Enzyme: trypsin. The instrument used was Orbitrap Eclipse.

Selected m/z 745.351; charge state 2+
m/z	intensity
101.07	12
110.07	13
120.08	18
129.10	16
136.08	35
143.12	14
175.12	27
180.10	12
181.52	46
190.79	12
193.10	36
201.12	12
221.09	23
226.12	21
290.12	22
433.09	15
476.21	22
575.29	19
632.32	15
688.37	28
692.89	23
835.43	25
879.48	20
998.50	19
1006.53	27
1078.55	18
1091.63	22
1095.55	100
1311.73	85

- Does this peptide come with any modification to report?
  No, there is none to report.

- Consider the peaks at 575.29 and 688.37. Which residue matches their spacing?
  The match is leucine or isoleucine (L/I): gap 113.08, residue mass 113.08.

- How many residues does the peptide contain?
  It has 13 residues.

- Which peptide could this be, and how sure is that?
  {"GYSSPYFLVGEDR": "99%"}

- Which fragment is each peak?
  1095.55 [y9+]; 193.10 [a2+]; 136.08 [imm(Y)]; 688.37 [y6+]; 175.12 [y1+]; 835.43 [y7+]; 221.09 [b2+]; 290.12 [b3-H2O+]; 476.21 [y4+]; 998.50 [y8+]; 575.29 [y5+]; 120.08 [imm(F)]

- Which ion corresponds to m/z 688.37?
  For m/z 688.37, the assignment is y6+: the last 6 residues (LVGEDR), charge 1+.

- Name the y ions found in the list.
  y1, y4, y5, y6, y7, y8 and y9.

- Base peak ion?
  The m/z 1095.55 peak is y9+, meaning the last 9 residues (PYFLVGEDR), charge 1+.

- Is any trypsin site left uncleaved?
  None were missed.